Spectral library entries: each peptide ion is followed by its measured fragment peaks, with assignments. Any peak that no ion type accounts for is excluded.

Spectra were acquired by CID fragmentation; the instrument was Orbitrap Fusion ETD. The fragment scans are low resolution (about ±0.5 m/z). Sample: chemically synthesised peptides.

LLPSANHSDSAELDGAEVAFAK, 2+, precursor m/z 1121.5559
792.48,0.18 y8
935.47,0.11 b9
999.64,0.26 y20-H2O 2+
1008.56,1.00 y20 2+
1020.51,0.07 y10
1021.48,0.04 y10 isotope
1112.58,0.09 prec-H2O 2+
1149.66,0.04 y11
1222.66,0.04 b12
1307.61,0.12 y13
1335.72,0.05 b13
1450.64,0.20 b14
1451.74,0.05 b14 isotope
1509.70,0.10 y15
1646.81,0.07 y16
1707.72,0.04 b17
1806.77,0.05 b18
1877.90,0.04 b19
Confidence: almost certain, 99%